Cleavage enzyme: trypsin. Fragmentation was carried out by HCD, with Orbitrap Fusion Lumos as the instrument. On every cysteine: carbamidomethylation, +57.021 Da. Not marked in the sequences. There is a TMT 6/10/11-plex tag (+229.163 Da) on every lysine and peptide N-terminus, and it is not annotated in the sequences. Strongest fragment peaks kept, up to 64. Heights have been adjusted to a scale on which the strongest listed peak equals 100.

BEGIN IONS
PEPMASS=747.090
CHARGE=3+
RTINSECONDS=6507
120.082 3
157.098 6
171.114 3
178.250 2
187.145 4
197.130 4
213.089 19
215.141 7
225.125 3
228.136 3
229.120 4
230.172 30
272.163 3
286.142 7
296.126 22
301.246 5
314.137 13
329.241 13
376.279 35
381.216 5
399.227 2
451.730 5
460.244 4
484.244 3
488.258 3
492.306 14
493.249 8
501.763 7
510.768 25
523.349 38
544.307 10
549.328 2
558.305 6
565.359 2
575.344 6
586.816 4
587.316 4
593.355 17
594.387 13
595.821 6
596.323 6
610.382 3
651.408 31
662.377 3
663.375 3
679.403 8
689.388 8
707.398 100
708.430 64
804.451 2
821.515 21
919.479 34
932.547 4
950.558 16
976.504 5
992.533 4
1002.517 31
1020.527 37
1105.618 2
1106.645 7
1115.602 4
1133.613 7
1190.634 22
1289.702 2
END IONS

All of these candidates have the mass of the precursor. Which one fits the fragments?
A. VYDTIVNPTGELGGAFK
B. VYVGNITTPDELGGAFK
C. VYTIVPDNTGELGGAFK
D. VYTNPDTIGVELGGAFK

Final answer: D, VYTNPDTIGVELGGAFK.

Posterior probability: 99%
Labelled peaks:
120.08  Imm-F
157.10  internal-GV
171.11  internal-IG
187.15  internal-TI-CO
197.13  internal-TI-H2O
213.09  internal-PD
215.14  internal-TI
228.14  internal-LGG
229.12  internal-VE
230.17  cleaved tag
272.16  internal-TIG
286.14  internal-GVE
296.13  internal-PDT-H2O
301.25  a1
314.14  internal-PDT
329.24  b1
376.28  y1
399.23  internal-IGVE
484.24  internal-PDTIG
492.31  b2
523.35  y2
565.36  a3
575.34  b3-H2O
593.36  b3
594.39  y3
651.41  y4
679.40  a4
689.39  b4-H2O
707.40  b4
708.43  y5
804.45  b5
821.52  y6
919.48  b6
932.55  y7-H2O
950.56  y7
992.53  a7
1002.52  b7-H2O
1020.53  b7
1105.62  a8
1106.65  y9
1115.60  b8-H2O
1133.61  b8
1190.63  b9
1289.70  b10